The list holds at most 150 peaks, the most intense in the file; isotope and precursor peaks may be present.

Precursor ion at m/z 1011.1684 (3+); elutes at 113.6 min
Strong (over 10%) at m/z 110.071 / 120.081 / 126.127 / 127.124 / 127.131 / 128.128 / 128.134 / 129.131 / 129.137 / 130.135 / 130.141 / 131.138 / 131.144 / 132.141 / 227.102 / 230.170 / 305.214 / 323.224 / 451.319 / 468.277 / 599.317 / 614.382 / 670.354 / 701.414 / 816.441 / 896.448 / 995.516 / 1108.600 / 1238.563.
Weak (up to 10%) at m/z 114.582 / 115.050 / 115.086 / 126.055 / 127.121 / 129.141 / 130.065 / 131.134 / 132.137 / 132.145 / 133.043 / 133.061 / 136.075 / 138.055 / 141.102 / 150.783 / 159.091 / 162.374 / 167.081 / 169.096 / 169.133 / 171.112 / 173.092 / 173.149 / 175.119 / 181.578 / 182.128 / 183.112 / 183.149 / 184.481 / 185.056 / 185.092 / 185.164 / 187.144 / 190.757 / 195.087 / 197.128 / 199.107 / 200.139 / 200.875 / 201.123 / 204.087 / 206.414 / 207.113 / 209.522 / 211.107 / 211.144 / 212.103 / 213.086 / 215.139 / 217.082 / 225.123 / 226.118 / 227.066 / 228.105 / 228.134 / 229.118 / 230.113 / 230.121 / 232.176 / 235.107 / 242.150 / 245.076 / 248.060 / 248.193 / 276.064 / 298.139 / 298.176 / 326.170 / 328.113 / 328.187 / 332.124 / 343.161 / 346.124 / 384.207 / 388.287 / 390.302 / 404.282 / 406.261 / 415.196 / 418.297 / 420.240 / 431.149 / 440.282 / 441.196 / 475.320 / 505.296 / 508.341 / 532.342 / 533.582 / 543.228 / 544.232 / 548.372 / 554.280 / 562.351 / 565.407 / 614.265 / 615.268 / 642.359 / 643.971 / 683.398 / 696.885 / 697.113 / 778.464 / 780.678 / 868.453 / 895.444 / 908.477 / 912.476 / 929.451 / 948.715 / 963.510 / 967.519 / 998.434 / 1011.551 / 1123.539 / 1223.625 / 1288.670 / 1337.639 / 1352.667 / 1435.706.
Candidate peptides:
1. [+304.2071]-YMAPEVLDETIQVDC[+57.0215]FDSYK[+304.2071], 0.99
Mods: a TMTpro tag on the N-terminus, carbamidomethylation on C15 and a TMTpro tag on K20; Molecular formula: C123[13C]14H209N25[15N]4O43S2; Error: -0.6 ppm; Cleavages seen: 16 of 19; Source protein: Activin receptor type-1 (Acvr1, P37172); Position in protein: 381-400; Organism: Mus musculus; Residues the ladder does not order: P4-E5, T10-Q12
Peak annotations:
  120.081 imm. F
  126.127 reporter ion
  127.121 reporter ion
  127.124 reporter ion
  127.131 reporter ion
  128.128 reporter ion
  128.134 reporter ion
  129.131 reporter ion
  129.137 reporter ion
  129.141 reporter ion
  130.135 reporter ion
  130.141 reporter ion
  131.134 reporter ion
  131.138 reporter ion
  131.144 reporter ion
  132.137 reporter ion
  132.141 reporter ion
  132.145 reporter ion
  133.043 imm. C(cam)
  136.075 imm. Y
  141.102 int AP-CO
  169.096 int AP
  187.144 int TI-CO
  197.128 int TI-H2O
  199.107 int PE-CO
  200.139 int QV-CO
  201.123 int EV-CO
  211.107 int EV-H2O
  215.139 int TI
  217.082 int DE-CO
  227.066 int DE-H2O
  227.102 int PE
  228.105 int PE M+1
  228.134 int QV
  229.118 int EV
  230.121 int EV M+1
  242.150 int IQ
  245.076 int DE
  276.064 int DC[+57.0215]
  298.139 int APE
  305.214 whole tag
  326.170 int PEV
  328.113 int DET-H2O
  328.187 int VLD
  343.161 int QVD
  346.124 int DET
  440.282 a1
  451.319 y1
  468.277 b1
  554.280 int PEVLD
  599.317 b2
  614.382 y2
  642.359 a3
  670.354 b3
  683.398 y3-H2O
  701.414 y3
  816.441 y4
  868.453 a5
  896.448 b5
  963.510 y5
  967.519 a6
  995.516 b6
  1108.600 b7
  1123.539 y6
  1223.625 b8
  1238.563 y7
  1337.639 y8
  1352.667 b9
  1435.706 b10-H2O

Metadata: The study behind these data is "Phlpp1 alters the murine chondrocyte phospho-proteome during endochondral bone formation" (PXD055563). Sample source (organism): Mus musculus. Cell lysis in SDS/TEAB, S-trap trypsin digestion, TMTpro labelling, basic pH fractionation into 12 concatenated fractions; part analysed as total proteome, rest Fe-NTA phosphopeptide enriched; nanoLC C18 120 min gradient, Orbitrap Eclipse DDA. Recorded for this sample: material: chondrocytes; extract: total protein (unenriched); fraction: 09. Digestion enzyme: trypsin.